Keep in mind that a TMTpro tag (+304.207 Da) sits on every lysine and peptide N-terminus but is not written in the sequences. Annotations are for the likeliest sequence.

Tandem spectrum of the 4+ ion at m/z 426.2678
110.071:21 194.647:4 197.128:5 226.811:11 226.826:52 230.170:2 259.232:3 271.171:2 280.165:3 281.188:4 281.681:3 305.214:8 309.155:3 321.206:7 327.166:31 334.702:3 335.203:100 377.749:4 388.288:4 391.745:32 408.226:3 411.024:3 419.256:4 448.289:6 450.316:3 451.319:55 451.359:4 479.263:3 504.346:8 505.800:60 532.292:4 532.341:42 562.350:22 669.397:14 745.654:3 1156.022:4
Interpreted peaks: 451.319 = y1+ +K, 419.256 = b2+ +GG, 532.341 = b3+ +I, 669.397 = b4+ +H, 335.203 = b4++, 391.745 = b5++ +I, 448.289 = b6++ +I, 505.800 = b7++ +D, 281.681 = y2-NH3++, 504.346 = a3+, 479.263 = int. HIID, 110.071 = Imm-H, 305.214 = intact tag
Peptide candidates: {"GGIHIIDLQK": "almost certain, 99%"}
Elemental formula: C65[13C]14H134N16[15N]4O20
Calculated mass: 1701.0434 Da
Bonds covered: 7 of 9
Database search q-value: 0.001
Taxon: Bdellovibrio bacteriovorus
Observed mass: 1701.042 Da
Residues whose order the peaks leave open: G1-G2, L8-Q9

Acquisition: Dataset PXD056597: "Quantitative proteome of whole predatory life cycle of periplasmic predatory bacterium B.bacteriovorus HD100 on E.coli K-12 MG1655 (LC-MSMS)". Sample origin: Bdellovibrio bacteriovorus HD100. The sample: strain: HD100 and K-12 MG1655; material: cell pellet; genotype: wild type; medium: Ca/HEPES buffer. The digesting enzyme was trypsin. Run on Orbitrap Fusion Lumos.